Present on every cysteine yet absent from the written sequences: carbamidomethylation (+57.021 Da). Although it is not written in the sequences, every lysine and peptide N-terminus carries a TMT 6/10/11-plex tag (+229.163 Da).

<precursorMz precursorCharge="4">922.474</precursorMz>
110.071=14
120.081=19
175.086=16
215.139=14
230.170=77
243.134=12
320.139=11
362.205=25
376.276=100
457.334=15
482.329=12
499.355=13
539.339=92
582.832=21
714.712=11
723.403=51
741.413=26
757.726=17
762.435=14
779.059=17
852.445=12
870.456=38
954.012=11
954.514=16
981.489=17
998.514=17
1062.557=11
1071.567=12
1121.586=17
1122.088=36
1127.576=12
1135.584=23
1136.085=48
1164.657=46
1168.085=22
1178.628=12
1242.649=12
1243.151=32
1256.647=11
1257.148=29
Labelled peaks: 376.276 is y1+ +K; 539.339 is y2+ +Y; 741.413 is y3+ +W(+15.99); 870.456 is y4+ +E; 998.514 is y5+ +Q; 499.355 is b2+ +LR; 723.403 is y3-H2O+; 852.445 is y4-H2O+; 981.489 is y5-NH3+; 482.329 is b2-NH3+; 1164.657 is b8-CH4SO+; 120.081 is imm(F); 230.170 is tag ion
Proposed peptide: LRPEM(+15.99)LQDLRENTEFSELELQEW(+15.99)YK
Confidence in the match: 40%
Other contenders: none close
Measured neutral mass: 3685.867 Da

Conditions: The material is from Mus musculus. Recorded for this sample: strain: C57BL/6J background; material: hippocampus; time: postnatal day 20; extract: total proteome (phospho-enrichment flow-through), high-pH reversed-phase fraction; tmt mix: 5 control and 5 Ndr1/2 double knockout hippocampi; fraction: high-pH fraction 4. The digest was prepared with trypsin. Precursors were fragmented using HCD; instrument: Orbitrap Eclipse.